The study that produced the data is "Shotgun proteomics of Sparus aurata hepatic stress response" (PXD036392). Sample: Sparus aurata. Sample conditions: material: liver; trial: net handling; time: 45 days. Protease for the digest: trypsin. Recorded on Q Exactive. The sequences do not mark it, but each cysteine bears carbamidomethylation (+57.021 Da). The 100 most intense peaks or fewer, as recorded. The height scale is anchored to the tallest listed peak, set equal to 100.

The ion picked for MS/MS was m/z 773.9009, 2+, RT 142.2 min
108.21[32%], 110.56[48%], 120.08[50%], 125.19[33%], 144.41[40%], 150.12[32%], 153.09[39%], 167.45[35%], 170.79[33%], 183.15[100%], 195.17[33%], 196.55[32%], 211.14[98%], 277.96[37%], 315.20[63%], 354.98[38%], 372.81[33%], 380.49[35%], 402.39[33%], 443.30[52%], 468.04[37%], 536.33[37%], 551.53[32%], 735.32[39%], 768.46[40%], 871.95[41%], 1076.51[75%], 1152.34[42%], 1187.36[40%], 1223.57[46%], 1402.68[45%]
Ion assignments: 315.20: y3 | 1076.51: y9 | 1223.57: y10 | 211.14: b2 | 183.15: a2 | 120.08: imm(F)
Sequence: LPLFPEDSWFPAK
Match confidence: high
Alternatives: -
Elemental formula: C77H107N15O19
Monoisotopic mass: 1545.7868 Da
Share of listed intensity explained: 32%
Cleavages seen: 4 of 12
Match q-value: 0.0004
Source protein: Arachidonate 12-lipoxygenase, 12R-type-like (LOC115592157, A0A671WZH0)
Position in protein: 76-88
Taxon: Sparus aurata
Neutral mass: 1545.787 Da